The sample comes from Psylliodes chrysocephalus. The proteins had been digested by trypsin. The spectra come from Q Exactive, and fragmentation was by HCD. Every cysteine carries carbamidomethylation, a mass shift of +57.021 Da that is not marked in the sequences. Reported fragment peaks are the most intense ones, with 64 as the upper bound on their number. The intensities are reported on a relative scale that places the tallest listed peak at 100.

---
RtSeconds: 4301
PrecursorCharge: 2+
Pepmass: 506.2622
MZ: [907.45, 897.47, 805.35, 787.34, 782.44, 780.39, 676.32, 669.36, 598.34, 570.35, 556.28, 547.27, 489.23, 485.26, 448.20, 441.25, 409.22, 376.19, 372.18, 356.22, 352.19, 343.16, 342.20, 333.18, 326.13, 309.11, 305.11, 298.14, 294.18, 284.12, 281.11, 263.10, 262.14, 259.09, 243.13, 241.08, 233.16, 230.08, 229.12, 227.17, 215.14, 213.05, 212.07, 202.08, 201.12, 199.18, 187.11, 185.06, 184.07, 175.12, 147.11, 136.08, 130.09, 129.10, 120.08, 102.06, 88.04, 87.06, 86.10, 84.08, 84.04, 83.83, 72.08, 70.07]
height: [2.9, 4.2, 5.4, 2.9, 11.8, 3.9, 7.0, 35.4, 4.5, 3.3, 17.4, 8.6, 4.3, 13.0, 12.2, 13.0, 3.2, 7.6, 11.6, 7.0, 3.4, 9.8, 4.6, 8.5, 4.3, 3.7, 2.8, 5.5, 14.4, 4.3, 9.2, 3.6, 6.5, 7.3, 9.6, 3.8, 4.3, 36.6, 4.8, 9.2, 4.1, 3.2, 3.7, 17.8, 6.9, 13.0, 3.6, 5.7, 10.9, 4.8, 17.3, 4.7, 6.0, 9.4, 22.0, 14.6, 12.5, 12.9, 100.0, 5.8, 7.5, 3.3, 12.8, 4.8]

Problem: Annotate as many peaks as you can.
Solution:
y1 +K	147.11
y2 +F	294.18
y3 +F	441.25
y4 +D	556.28
y5 +L	669.36
y6 +I	782.44
y7 +D	897.47
b2 +ND	230.08
b3 +I	343.16
y1-18	129.10
y1-17	130.09
b2-18	212.07
b2-17	213.05
b3-17	326.13
a1	87.06
a2	202.08
internal IL-28	199.18
internal DI-28	201.12
internal IL	227.17
internal DI	229.12
internal DF	263.10
internal DIL	342.20
internal LDF	376.19
imm. K-17	84.08
imm. L/I	86.10
imm. D	88.04
imm. F	120.08

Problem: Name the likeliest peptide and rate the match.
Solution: {"NDILDFFK": "99%"}

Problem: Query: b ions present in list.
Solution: b2 and b3.